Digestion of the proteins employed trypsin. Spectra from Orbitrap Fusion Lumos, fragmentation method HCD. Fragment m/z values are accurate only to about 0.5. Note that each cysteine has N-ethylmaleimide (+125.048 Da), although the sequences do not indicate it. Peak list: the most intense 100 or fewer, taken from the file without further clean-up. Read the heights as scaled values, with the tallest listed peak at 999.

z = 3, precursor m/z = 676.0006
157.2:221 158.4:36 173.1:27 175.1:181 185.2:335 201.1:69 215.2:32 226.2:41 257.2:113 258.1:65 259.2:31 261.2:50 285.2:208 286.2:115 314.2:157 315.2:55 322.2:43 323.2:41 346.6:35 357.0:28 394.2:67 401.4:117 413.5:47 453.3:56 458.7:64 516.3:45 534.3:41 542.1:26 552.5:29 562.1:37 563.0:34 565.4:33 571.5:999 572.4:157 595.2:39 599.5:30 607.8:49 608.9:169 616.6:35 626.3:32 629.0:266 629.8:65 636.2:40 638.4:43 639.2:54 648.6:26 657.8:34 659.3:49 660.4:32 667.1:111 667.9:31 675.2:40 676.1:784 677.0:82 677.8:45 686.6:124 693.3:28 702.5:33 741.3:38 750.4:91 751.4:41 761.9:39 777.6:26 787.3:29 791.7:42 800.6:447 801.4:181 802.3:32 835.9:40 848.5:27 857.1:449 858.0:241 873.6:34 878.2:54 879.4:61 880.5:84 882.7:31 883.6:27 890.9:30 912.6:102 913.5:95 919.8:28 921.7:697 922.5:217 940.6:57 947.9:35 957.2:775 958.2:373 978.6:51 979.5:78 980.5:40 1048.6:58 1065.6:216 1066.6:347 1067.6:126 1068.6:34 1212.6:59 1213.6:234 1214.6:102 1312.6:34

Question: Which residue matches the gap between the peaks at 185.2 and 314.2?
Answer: The observed gap, 129.0, agrees with the residue mass of glutamate (E), 129.0.

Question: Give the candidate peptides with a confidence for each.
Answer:
#1 IAELCDDPKERDDILR	0.99

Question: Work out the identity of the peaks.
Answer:
a2 or y1-18: 157.2
y1: 175.1
b2: 185.2
b3: 314.2
y3: 401.4
y4: 516.3
y9^2+: 571.5
y10^2+: 629.0
y11^2+: 686.6
y6: 787.3
y12^2+: 800.6
y13^2+: 857.1
y14-18^2+: 912.6
y14^2+: 921.7
y15^2+: 957.2

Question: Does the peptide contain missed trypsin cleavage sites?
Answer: Missed after K9 and R11; count 2.